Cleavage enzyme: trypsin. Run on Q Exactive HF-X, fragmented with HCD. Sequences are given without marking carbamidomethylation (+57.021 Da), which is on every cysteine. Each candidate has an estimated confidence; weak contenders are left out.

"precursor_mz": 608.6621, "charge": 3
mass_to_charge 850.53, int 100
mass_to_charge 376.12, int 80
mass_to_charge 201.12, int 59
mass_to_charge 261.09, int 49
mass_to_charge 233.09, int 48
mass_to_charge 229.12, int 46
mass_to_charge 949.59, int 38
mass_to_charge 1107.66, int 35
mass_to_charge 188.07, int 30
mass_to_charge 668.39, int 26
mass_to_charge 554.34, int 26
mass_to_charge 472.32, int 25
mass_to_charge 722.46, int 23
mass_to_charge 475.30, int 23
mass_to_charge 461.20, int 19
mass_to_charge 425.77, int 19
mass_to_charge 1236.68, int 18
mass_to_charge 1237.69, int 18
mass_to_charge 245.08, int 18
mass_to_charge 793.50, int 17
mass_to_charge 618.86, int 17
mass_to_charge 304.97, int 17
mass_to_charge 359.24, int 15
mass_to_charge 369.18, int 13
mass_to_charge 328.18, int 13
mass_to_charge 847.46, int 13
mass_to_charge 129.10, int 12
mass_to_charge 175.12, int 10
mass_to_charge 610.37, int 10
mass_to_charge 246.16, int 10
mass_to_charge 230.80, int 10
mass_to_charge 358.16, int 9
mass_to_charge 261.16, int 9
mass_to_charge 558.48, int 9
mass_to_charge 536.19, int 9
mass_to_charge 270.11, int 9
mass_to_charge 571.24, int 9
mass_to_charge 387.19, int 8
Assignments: y1 (175.12), y2 (246.16), y3 (359.24), y4 (472.32), y6 (722.46), y7 (793.50), y8 (850.53), y8^2 (425.77), y9 (949.59), y9^2 (475.30), y11 (1107.66), y11^2 (554.34), y12^2 (618.86), y13^2 (668.39), b2 (261.09), b3 (376.12), a2 (233.09), internal TV (201.12), internal DI (229.12), internal ED (245.08), internal DIV (328.18), internal EDI (358.16), internal VEGT (387.19)
Interpretation: MEDIVEGTVGALHILAR
ID confidence: confident
Modifications: none | Molecular formula: C79H134N22O25S | Calculated mass: 1822.9611 Da | Precursor mass error: +1.8 ppm | Explained intensity: 78% | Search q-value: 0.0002 | Observed mass: 1822.964 Da